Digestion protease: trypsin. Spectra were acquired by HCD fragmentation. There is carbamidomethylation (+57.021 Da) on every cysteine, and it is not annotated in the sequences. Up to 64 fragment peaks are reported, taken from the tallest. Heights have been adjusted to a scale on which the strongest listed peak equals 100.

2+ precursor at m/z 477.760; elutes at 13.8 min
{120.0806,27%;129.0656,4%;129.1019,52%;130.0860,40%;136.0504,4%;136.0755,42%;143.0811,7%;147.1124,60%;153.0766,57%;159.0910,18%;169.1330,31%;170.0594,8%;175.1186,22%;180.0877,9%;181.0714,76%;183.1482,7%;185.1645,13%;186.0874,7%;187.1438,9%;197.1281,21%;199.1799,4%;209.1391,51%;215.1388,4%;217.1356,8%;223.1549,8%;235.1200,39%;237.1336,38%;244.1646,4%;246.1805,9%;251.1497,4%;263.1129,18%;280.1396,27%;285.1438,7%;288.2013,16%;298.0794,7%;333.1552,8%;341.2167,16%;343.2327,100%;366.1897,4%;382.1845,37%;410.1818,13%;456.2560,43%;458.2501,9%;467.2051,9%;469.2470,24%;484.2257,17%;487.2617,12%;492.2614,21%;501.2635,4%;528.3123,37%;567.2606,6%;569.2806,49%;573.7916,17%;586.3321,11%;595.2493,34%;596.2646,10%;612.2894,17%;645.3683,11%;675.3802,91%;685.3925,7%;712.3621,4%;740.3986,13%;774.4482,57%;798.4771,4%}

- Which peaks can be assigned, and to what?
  {"y(1) +K": 147.1124, "y(2) +V": 246.1805, "y(3) +P": 343.2327, "y(5) +GQ": 528.3123, "y(6) +F": 675.3802, "y(7) +V": 774.4482, "b(1) +[Carbamyl]-H": 181.0714, "b(2) +V": 280.1396, "b(4) +FG": 484.2257, "b(5) +Q": 612.2894, "y(1)-H2O": 129.1019, "y(1)-NH3": 130.0860, "a(1)": 153.0766, "prec-NH3^2": 469.2470, "internal PV-CO": 169.1330, "internal GQ": 186.0874, "internal PV": 197.1281, "internal FGQ": 333.1552, "imm. F": 120.0806}

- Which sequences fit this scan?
  [Carbamyl]-HVFGQPVK
ID confidence: 0.99
Other contenders: n/a